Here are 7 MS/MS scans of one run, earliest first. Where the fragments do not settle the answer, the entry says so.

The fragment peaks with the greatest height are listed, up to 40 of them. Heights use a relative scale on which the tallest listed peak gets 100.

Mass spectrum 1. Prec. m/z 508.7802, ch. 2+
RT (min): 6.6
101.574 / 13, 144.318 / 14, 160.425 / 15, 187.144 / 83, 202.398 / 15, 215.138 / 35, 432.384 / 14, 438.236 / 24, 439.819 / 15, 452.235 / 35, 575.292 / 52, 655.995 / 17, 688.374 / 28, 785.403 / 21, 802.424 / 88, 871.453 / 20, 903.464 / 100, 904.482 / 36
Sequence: ITNIHYQK, 0.99
Mods: none
Bonds covered: 5 of 7
Protein: Glucose-1-phosphate adenylyltransferase subunit GlgD (glgD, A0A4P9C804)
Protein's organism: Eubacterium maltosivorans
Matched peaks: {"a2": 187.144, "b2": 215.138, "y3": 438.236, "y7 2+": 452.235, "y4": 575.292, "y5": 688.374, "y6": 802.424, "y7": 903.464}

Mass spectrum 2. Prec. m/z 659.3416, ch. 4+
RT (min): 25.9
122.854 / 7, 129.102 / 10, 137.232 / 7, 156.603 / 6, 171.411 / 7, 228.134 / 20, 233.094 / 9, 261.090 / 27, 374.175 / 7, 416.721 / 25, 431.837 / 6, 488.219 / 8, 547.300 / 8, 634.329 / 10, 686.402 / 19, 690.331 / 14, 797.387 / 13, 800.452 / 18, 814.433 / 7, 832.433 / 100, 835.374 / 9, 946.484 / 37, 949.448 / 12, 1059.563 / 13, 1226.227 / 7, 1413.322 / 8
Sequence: KGDKIVNM(ox)NYEAVDAGINPDILTK, 0.60
Matched peaks: {"y1-H2O": 129.102, "y6": 686.402, "b12 2+": 690.331, "b14 2+": 797.387, "y7": 800.452}
Probable co-eluting peptide: EMLNPTSAIMGR (2+), giving b2 261.090, b3 374.175, b4 488.219, y5 547.300, y8 832.433, y9 946.484, y10 1059.563

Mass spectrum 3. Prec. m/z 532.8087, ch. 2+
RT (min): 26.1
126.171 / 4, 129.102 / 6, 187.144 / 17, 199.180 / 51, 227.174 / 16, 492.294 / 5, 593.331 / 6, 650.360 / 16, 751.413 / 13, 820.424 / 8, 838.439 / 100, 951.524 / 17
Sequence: ILSTGTLFGR, 0.99
Mods: none
Bonds covered: 5 of 9
Protein: Ribose-phosphate pyrophosphokinase (prs, A0A4P9C7J1)
Protein's organism: Eubacterium maltosivorans
Matched peaks: {"a2": 199.180, "b2": 227.174, "y4": 492.294, "y6": 650.360, "y7": 751.413, "y8-H2O": 820.424, "y8": 838.439, "y9": 951.524}

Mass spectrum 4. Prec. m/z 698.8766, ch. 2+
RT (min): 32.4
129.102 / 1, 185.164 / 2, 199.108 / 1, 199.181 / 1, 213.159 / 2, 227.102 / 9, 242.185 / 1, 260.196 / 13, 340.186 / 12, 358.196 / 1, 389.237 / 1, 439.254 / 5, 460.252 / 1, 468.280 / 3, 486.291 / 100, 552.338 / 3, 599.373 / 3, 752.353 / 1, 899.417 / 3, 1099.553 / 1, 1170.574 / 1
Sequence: LLASLFYEPSTR, 0.90
Mods: none
Bonds covered: 5 of 11
Protein: Aspartate carbamoyltransferase (pyrB, A0A4P9C8L9)
Protein's organism: Eubacterium maltosivorans
Matched peaks: {"a2": 199.181, "y4": 460.252, "y6": 752.353, "y7": 899.417, "y9": 1099.553, "y10": 1170.574}

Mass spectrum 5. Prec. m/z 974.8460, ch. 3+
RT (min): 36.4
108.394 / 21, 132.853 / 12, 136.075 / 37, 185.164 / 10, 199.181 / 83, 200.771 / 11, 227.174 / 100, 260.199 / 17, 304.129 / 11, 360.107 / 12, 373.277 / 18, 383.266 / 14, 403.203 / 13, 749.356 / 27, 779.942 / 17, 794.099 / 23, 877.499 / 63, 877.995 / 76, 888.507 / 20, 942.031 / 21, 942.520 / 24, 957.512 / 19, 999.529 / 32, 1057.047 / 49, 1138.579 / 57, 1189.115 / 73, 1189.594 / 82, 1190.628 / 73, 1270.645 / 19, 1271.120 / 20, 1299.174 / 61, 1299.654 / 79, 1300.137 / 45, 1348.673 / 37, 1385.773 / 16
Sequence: IIVGYTYDDEPVTAGQLKANGAMAALLK, 0.90
Mods: none
Bonds covered: 13 of 27
Protein: Formate--tetrahydrofolate ligase (fhs, A0A4P9C900)
Protein's organism: Eubacterium maltosivorans
Matched peaks: {"Y immonium": 136.075, "a2": 199.181, "b2": 227.174, "y2": 260.199, "y3": 373.277, "b4": 383.266, "y18 2+": 877.499, "y18 2+ iso1": 877.995, "y9": 888.507, "y19 2+": 942.031, "y10-NH3": 942.520, "y20 2+": 999.529, "y21 2+": 1057.047, "y22 2+": 1138.579, "y23 2+": 1189.115, "y24 2+": 1270.645, "y25 2+": 1299.174, "y26 2+": 1348.673, "y14": 1385.773}

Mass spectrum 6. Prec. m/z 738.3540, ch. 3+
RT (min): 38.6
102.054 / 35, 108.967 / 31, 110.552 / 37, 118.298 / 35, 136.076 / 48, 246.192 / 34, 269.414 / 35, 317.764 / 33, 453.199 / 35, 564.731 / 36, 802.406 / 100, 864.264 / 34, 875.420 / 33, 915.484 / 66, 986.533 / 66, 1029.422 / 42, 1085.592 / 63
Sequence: QM(ox)FGAEGYEVVAINDLTSPR, 0.60
Matched peaks: {"E immonium": 102.054, "Y immonium": 136.076, "y7": 802.406, "y8": 915.484, "y9": 986.533, "y10": 1085.592}

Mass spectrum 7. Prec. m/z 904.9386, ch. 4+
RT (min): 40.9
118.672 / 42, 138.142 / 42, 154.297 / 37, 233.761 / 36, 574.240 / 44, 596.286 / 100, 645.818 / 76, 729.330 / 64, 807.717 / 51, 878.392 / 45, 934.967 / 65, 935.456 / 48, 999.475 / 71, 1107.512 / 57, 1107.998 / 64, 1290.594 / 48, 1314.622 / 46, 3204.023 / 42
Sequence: AGHPKELDVEDVISEEIDLNSEAAVNISEHNSR, 0.60
Matched peaks: {"b11 2+": 596.286, "b12 2+": 645.818, "y6": 729.330, "y17 2+": 934.967, "y18 2+": 999.475, "y20 2+": 1107.512}

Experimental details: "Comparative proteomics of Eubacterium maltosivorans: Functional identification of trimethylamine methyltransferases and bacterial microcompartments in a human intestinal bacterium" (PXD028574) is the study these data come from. The sample was sourced from Eubacterium maltosivorans. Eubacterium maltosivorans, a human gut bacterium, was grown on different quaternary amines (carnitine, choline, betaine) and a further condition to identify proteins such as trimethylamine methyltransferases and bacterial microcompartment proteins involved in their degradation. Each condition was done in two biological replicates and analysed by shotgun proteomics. Conditions of this sample: material: cells; medium: basal medium with 2.5 g/L peptone and 2.5 g/L yeast extract; time: late exponential phase. Digestion of the proteins employed trypsin. Instrument used: Orbitrap Exploris 480. Fragmentation used: HCD.